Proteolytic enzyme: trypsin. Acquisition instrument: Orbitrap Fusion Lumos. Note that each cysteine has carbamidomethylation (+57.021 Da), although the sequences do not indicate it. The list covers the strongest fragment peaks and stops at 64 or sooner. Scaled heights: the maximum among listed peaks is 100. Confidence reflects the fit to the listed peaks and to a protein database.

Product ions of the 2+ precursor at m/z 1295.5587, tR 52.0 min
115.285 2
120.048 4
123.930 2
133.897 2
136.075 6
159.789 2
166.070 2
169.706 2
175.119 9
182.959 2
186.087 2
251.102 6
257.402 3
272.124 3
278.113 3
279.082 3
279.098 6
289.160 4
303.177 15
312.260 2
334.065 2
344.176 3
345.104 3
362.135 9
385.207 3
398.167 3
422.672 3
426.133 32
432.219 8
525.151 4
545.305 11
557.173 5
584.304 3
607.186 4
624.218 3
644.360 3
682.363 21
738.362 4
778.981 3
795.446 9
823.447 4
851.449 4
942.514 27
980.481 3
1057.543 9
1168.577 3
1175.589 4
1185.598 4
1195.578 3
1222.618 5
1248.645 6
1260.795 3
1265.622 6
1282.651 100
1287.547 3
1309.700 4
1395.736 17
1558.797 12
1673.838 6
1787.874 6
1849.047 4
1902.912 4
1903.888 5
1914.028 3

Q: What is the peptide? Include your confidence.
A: DYM(+15.99)MMDNDYLPQDFLHLEQR (0.98)

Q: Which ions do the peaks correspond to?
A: 136.075 immonium Y | 175.119 y(1) | 251.102 a(2) | 279.082 internal-M(+15.99)M | 279.098 b(2) | 303.177 y(2) | 345.104 internal-DND | 362.135 b(3)-CH4SO | 426.133 b(3) | 432.219 y(3) | 525.151 internal-M(+15.99)MMD | 545.305 y(4) | 557.173 b(4) | 624.218 b(5)-CH4SO | 682.363 y(5) | 738.362 internal-PQDFLH | 795.446 y(6) | 942.514 y(7) | 1057.543 y(8) | 1168.577 y(9)-NH3 | 1185.598 y(9) | 1265.622 y(10)-NH3 | 1282.651 y(10) | 1395.736 y(11) | 1558.797 y(12) | 1673.838 y(13) | 1787.874 y(14) | 1902.912 y(15)

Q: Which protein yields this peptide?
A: TonB-dependent receptor (CLI71_08010, A0A2A6EEY0), residues 325 to 344; the same sequence is also encoded elsewhere (other genes: 13).